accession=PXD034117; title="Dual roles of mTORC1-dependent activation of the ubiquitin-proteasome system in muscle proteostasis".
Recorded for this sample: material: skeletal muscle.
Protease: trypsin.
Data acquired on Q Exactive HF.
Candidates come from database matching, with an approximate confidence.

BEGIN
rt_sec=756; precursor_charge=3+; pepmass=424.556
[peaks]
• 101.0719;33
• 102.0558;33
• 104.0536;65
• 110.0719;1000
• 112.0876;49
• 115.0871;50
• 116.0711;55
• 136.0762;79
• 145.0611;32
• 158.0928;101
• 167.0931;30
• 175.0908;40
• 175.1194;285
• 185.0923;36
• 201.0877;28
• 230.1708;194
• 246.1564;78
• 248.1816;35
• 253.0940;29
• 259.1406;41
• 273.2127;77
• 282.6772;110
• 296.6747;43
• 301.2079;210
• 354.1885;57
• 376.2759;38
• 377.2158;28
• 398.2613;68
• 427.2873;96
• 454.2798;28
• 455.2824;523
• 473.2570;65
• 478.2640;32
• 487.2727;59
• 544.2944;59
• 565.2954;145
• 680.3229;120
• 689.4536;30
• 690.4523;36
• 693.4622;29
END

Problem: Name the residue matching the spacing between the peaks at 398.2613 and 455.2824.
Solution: The difference is 57.0211, which corresponds to glycine (G), residue mass 57.0215.

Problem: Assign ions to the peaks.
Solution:
| m/z | ion |
|---|---|
| 175.1194 | y1 +R |
| 377.2158 | y3 +TT |
| 478.2640 | y4 +T |
| 565.2954 | y5 +S |
| 680.3229 | y6 +D |
| 301.2079 | b1 +(tmt)-A |
| 398.2613 | b2 +P |
| 455.2824 | b3 +G |
| 296.6747 | b4^2 +H |
| 354.1885 | b5^2 +D |
| 158.0928 | y1-NH3 |
| 259.1406 | y2-NH3 |
| 273.2127 | a1 |
| 427.2873 | a3 |
| 253.0940 | internal HD |
| 110.0719 | immonium H |
| 112.0876 | immonium R-NH3 |
| 230.1708 | intact tag |

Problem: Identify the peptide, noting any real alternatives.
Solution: (tmt)-APGHDSTTTR 0.99

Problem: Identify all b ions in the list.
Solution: b1, b2, b3, b4 and b5.

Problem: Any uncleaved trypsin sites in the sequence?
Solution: Zero missed sites.